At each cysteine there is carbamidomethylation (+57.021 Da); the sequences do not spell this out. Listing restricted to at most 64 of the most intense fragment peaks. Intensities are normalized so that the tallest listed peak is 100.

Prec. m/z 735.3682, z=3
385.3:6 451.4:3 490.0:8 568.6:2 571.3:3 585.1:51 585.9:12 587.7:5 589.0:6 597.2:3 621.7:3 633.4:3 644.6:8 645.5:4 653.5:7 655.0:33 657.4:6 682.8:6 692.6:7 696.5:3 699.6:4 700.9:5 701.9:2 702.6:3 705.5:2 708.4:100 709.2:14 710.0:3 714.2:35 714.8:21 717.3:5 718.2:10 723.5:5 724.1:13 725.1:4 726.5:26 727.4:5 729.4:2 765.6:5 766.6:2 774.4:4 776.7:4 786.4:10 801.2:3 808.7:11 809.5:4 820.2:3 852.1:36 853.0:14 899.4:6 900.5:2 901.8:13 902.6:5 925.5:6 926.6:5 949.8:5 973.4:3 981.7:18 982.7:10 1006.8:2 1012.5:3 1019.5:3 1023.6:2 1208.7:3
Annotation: 655.0 y16+++ | 682.8 y11++ | 774.4 b13++ | 786.4 y6 | 808.7 y13++ | 852.1 y14++ | 899.4 y7 | 900.5 y7 13C | 901.8 y15++ | 981.7 y16++ | 1012.5 y8
Peptide matches:
#1 EICVSHNRPVLIEAM[+15.9949]TYR, very high, 99%
Modifications: oxidation on M15 | Molecular formula: C94H154N28O29S2 | Theoretical neutral mass: 2203.0878 Da | Mass error: -2.3 ppm | Share of listed intensity explained: 23% | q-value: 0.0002 | Neutral mass: 2203.083 Da | Residues whose order the peaks leave open: E1-I2, H6-N7, R8-V10, A14-R18

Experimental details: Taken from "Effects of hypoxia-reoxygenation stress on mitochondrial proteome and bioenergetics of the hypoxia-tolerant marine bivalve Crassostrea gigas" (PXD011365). The material is from Magallana gigas. Recorded for this sample: material: gill mitochondria; extract: phosphoprotein-enriched mitochondrial proteins. The proteins underwent trypsin digestion. Low-resolution MS/MS; allow 0.5 m/z on fragment masses.